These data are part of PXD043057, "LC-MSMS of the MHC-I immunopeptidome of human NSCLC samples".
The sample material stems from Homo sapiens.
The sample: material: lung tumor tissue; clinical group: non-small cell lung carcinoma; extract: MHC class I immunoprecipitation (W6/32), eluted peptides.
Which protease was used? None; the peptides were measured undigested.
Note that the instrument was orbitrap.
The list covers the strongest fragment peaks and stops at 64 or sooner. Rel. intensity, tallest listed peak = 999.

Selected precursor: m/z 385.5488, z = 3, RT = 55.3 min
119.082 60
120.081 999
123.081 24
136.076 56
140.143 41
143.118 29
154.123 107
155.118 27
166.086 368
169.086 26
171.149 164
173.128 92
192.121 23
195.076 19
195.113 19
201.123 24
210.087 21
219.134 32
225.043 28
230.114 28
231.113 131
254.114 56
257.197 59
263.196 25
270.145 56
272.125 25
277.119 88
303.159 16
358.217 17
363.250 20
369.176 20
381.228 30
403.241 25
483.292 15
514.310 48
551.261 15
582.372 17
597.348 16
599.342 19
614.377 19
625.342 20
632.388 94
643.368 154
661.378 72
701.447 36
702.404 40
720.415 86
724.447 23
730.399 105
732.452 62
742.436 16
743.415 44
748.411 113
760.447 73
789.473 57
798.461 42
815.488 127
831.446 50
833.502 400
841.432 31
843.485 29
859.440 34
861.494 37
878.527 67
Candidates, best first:
* TQRKFSLQF (99%)
Theoretical neutral mass: 1153.6244 Da | Precursor mass error: +0.2 ppm | Matched intensity: 56% | Bonds covered: 6 of 8 | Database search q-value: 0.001 | Protein match: Mitogen-activated protein kinase kinase kinase 1 (MAP3K1, Q13233) | Position in protein: 1021-1029 | Stretches of unproven order: T1-Q2, R3-K4
Marked peaks: 120.08 (immonium F); 833.50 (a7+); 166.09 (y1+); 643.37 (b5-H2O+); 748.41 (b6+); 730.40 (b6-H2O+); 173.13 (int. SL-CO); 277.12 (y2-NH3+); 720.42 (a6+); 661.38 (b5+); 514.31 (b4+); 861.49 (b7+); 843.49 (b7-H2O+); 230.11 (b2+); 201.12 (int. SL); 358.22 (a3+)